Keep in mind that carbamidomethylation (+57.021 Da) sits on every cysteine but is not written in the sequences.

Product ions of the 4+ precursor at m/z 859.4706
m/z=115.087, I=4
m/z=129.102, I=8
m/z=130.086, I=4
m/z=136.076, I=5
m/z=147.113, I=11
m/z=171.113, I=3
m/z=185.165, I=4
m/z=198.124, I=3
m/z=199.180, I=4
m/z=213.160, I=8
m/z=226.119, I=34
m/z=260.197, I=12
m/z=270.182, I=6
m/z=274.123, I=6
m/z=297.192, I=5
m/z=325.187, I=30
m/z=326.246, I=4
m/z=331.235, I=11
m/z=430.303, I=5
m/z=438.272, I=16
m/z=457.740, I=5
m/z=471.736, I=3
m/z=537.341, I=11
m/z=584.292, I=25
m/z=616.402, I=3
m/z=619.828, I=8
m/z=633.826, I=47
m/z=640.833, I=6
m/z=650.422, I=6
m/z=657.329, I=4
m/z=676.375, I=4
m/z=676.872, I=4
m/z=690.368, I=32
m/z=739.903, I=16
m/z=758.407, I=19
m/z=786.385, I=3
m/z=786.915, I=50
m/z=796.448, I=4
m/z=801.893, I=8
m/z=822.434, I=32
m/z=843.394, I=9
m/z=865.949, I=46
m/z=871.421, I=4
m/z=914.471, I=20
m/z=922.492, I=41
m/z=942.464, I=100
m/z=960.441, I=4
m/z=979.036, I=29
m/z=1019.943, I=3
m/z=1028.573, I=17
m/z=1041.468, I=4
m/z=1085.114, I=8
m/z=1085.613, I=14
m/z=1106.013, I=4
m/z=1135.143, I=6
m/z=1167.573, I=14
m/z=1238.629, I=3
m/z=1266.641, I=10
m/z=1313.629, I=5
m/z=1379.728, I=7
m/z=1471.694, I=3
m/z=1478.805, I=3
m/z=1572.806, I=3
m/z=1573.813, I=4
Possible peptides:
#1 AGGSRVEEGVPQVLVLISAGPSSDEIRDSVVALK, 99%
Mods: none
Elemental formula: C148H252N42O51
Monoisotopic mass: 3433.8417 Da
Precursor error: +3.4 ppm
Explained intensity: 87%
Backbone bonds with an ion: 17 of 33
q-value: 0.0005
Neutral mass: 3433.853 Da
Order taken from the database: A1-E7, E8-G9, P11-Q12, P21-D28, S29-V30
Peak identities: 147.113 y1, 260.197 y2, 331.235 y3, 430.303 y4, 616.402 y6, 758.407 y14(2+), 786.915 y15(2+), 822.434 y16(2+), 865.949 y17(2+), 922.492 y18(2+), 979.036 y19(2+), 1028.573 y20(2+), 1085.114 y21(2+), 657.329 b7, 843.394 b9, 942.464 b10, 471.736 b10(2+), 1167.573 b12, 584.292 b12(2+), 1266.641 b13, 633.826 b13(2+), 1379.728 b14, 690.368 b14(2+), 1478.805 b15, 739.903 b15(2+), 796.448 b16(2+), 129.102 y1-18, 130.086 y1-17, 914.471 a10, 171.113 internal VA, 185.165 internal VL-28, 198.124 internal PQ-28, 213.160 internal VL, 226.119 internal PQ, 270.182 internal VVA, 325.187 internal VPQ, 326.246 internal LVL, 438.272 internal PQVL, 537.341 internal PQVLV, 650.422 internal PQVLVL, 1085.613 y21(2+) M+1

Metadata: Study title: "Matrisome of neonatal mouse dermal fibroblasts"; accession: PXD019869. The sample was taken from Mus musculus. Sample conditions: material: extracellular matrix deposited by neonatal dermal fibroblasts; genotype: wild type; extract: decellularized matrix, urea solubilized, deglycosylated, Lys-C/trypsin digest. Cleavage enzyme: trypsin. Measured on LTQ Orbitrap Velos.